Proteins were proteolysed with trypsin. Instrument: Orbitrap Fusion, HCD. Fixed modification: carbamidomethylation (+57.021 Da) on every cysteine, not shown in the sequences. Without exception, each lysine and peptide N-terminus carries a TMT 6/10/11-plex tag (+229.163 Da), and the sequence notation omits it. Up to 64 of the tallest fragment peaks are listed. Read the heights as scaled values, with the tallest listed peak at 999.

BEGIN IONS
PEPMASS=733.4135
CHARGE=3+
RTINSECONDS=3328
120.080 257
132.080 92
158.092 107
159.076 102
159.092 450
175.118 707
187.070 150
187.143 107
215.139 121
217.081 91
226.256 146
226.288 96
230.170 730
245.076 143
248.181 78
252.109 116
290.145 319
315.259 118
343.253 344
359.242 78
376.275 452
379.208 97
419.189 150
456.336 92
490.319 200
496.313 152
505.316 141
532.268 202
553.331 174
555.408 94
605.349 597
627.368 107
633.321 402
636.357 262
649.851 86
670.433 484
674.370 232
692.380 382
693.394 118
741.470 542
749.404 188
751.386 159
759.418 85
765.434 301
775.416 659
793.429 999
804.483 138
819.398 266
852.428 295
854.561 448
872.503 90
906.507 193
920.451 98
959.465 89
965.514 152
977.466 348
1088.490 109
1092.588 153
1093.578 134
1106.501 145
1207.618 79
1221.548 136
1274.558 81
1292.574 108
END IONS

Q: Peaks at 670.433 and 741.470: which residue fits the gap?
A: A residue mass of 71.037, that of alanine (A), matches the observed gap of 71.037.

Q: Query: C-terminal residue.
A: Lysine (K)

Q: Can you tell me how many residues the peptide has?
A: 15 residues in total.

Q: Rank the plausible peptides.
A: LLVDAIHNQLTDMEK
Probability: 0.99

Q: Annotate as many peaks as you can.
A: whole tag at 230.170 | a1 at 315.259 | b1 at 343.253 | y1 at 376.275 | b2 at 456.336 | b7++ at 496.313 | y2 at 505.316 | b8++ at 553.331 | b3 at 555.408 | y3 at 636.357 | b4 at 670.433 | b5 at 741.470 | y4 at 751.386 | y5 at 852.428 | b6 at 854.561 | y6 at 965.514 | y7 at 1093.578 | y8 at 1207.618

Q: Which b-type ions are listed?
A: b1, b2, b3, b4, b5, b6, b7 and b8.

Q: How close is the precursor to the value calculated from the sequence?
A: Referenced to the computed m/z of 733.4134, the error is +0.2 ppm.

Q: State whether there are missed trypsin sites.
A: No site was missed.